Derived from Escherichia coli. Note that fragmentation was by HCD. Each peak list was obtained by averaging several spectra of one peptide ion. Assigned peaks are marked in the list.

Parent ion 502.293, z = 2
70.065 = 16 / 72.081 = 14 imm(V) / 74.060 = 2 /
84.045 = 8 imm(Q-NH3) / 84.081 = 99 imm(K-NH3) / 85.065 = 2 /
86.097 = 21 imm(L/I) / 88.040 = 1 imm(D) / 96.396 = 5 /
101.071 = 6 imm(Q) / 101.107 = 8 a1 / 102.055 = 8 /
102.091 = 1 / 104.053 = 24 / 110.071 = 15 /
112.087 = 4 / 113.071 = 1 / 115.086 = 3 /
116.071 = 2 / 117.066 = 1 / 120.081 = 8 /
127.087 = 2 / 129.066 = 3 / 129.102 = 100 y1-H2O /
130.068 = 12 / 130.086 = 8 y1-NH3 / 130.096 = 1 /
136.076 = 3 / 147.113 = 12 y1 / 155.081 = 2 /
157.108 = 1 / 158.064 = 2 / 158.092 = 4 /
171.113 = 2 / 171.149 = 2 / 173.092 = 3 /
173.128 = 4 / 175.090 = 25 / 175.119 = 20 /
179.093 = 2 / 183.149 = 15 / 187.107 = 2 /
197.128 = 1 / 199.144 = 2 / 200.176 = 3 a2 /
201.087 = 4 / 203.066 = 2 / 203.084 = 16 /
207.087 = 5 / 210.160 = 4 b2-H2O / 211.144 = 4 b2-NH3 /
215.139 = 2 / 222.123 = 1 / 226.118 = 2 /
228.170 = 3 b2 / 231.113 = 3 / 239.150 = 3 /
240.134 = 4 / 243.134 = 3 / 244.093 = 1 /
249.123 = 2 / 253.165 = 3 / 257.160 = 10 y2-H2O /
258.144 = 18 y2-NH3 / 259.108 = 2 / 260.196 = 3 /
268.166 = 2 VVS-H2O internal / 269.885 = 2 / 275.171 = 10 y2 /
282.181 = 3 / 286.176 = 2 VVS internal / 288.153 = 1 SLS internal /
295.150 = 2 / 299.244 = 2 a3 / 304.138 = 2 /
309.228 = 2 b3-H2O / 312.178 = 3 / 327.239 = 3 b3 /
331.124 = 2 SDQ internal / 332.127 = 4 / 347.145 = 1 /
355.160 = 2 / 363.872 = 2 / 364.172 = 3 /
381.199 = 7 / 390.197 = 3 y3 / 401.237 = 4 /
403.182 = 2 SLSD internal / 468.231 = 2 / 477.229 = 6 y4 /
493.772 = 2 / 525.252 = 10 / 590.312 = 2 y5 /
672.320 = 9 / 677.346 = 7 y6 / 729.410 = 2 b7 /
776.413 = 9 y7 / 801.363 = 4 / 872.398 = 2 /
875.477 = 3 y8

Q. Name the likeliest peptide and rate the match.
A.
  KVVSLSDQK - very high

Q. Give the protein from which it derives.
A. Probable membrane transporter protein YfcA (yfcA, P0AD30), residues 76 to 84.

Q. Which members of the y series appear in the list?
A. y1, y2, y3, y4, y5, y6, y7 and y8.